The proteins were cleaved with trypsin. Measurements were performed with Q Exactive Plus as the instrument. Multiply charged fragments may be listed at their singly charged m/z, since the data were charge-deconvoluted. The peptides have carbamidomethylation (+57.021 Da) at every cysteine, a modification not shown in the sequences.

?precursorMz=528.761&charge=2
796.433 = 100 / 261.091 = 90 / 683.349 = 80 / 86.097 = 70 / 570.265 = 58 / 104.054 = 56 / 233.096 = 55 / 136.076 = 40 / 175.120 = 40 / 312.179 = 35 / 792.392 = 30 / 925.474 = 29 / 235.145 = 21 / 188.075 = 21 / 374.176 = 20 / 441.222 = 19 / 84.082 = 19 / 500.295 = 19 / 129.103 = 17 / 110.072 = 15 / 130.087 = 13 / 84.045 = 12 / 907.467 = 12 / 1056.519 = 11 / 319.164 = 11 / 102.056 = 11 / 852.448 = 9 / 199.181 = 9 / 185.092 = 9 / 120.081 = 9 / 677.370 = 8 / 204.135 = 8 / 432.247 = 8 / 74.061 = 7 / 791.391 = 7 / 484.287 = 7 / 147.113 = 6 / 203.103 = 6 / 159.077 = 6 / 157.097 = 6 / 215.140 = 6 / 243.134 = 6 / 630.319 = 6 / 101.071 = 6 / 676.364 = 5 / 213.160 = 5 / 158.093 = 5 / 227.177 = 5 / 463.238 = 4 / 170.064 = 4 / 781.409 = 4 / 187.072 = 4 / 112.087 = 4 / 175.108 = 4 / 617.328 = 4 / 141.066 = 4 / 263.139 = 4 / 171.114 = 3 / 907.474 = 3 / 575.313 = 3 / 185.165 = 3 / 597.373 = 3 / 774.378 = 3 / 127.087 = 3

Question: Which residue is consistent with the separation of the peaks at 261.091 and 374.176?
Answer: The observed gap, 113.085, agrees with the residue mass of leucine or isoleucine (L/I), 113.084.

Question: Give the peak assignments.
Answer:
  175.120 y1+ +R
  312.179 y2+ +H
  441.222 y3+ +E
  570.265 y4+ +E
  683.349 y5+ +L
  796.433 y6+ +L
  925.474 y7+ +E
  463.238 y7++
  261.091 b2+ +ME
  374.176 b3+ +L
  158.093 y1-NH3+
  907.467 y7-H2O+
  233.096 a2+
  1056.519 prec+
  199.181 LL-CO internal
  215.140 EL-CO internal
  227.177 LL internal
  243.134 EL internal
  84.045 E-H2O immonium
  86.097 L/I immonium
  102.056 E immonium
  104.054 M immonium
  110.072 H immonium
  112.087 R-NH3 immonium

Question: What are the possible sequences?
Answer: MELLEEHR
ID confidence: almost certain

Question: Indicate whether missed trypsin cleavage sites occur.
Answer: The peptide contains none.